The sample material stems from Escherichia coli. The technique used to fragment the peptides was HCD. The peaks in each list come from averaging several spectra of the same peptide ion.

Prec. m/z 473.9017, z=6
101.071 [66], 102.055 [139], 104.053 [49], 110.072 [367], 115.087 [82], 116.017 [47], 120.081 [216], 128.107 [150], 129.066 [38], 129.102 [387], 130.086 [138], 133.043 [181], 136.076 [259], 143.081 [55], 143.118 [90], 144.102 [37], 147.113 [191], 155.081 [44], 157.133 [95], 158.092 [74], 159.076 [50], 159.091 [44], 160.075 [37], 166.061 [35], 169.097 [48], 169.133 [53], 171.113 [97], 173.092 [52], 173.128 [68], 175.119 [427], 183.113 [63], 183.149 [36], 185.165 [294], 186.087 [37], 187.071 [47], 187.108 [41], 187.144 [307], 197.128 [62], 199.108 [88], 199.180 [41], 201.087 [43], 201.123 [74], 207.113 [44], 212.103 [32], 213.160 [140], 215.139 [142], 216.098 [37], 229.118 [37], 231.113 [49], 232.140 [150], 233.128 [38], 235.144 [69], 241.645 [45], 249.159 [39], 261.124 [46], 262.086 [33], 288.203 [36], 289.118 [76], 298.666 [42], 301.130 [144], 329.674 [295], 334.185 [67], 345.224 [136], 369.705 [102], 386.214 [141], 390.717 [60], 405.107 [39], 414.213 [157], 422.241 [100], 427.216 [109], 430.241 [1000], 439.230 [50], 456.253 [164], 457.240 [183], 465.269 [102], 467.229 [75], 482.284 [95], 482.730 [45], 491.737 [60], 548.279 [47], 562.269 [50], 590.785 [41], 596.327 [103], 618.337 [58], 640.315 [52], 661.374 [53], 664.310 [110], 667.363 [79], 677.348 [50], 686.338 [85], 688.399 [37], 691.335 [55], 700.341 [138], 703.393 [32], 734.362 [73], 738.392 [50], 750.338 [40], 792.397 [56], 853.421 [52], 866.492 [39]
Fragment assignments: {"102.06": "immonium E", "110.07": "immonium H", "133.04": "immonium C(cam)", "136.08": "immonium Y", "158.09": "y1-NH3", "175.12": "y1", "232.14": "y2", "233.13": "y4-NH3++", "241.65": "y4++", "249.16": "a2", "298.67": "y5++", "334.19": "y6++", "345.22": "y3", "369.71": "y7++", "386.21": "a3", "405.11": "internal C[Carbamidomethyl]ED", "414.21": "b3", "427.22": "y8++", "439.23": "internal LTSH", "467.23": "b12+++", "482.28": "y4", "482.73": "y9-H2O++", "491.74": "y9++", "596.33": "y5", "640.32": "b5", "667.36": "y6", "691.34": "b12-H2O++", "700.34": "b12++", "738.39": "y7", "792.40": "b14++", "853.42": "y8"}
Candidate sequences:
#1 IYHPEPLTSHSHIALC[Carbamidomethyl]EDAANHIGR [99%]
Modified residues: carbamidomethylation on C16; Calculated mass: 2837.3667 Da; Explained intensity: 33%; Bond coverage: 13 of 24; From protein: Ribosomal RNA small subunit methyltransferase E (rsmE, P0AGL7); Order not fixed by the main ion series: I1-H3, P4-E5, P6-H12, I13-A14, L15-C16